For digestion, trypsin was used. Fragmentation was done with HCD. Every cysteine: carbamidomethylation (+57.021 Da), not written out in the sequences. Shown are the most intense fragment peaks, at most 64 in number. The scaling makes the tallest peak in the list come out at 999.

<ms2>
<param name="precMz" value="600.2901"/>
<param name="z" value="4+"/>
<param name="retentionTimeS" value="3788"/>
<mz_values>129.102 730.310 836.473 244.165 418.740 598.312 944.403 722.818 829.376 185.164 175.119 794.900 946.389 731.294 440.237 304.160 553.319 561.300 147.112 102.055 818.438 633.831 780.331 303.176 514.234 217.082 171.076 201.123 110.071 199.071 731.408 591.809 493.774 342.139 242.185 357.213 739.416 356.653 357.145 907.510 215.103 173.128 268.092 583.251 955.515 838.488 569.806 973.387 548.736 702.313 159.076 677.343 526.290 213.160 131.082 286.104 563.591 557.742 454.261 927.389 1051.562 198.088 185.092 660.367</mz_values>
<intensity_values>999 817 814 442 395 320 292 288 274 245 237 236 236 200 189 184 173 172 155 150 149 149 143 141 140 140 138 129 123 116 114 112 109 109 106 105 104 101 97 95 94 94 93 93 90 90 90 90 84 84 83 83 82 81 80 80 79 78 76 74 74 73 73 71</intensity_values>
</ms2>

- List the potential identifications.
  RNENSEVDTSAGSGSAPSVLHQR (confidence 99%)

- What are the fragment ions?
  y1 (175.119), y2 (303.176), y3 (440.237), y4 (553.319), y6 (739.416), y7 (836.473), y7^2 (418.740), y8 (907.510), y8^2 (454.261), y10 (1051.562), y10^2 (526.290), y11^2 (569.806), y12^2 (598.312), y13^2 (633.831), y14^2 (677.343), b4 (514.234), b6 (730.310), b7 (829.376), b8 (944.403), b5-H2O (583.251), b6-H2O^2 (356.653), b6-NH3^2 (357.145), b8-NH3 (927.389), b10-H2O^2 (557.742), a6 (702.313), internal SA-CO (131.082), internal SA (159.076), internal PS (185.092), internal VL-CO (185.164), internal SE-H2O (199.071), internal VL (213.160), internal VD (215.103), internal SE (217.082), immonium E (102.055), immonium H (110.071)

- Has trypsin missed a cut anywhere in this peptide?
  Missed sites: 1, after R1.

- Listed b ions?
  b4, b6, b7 and b8.

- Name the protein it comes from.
  Biorientation of chromosomes in cell division protein 1-like 1 (BOD1L1, Q8NFC6), residues 1476 to 1498.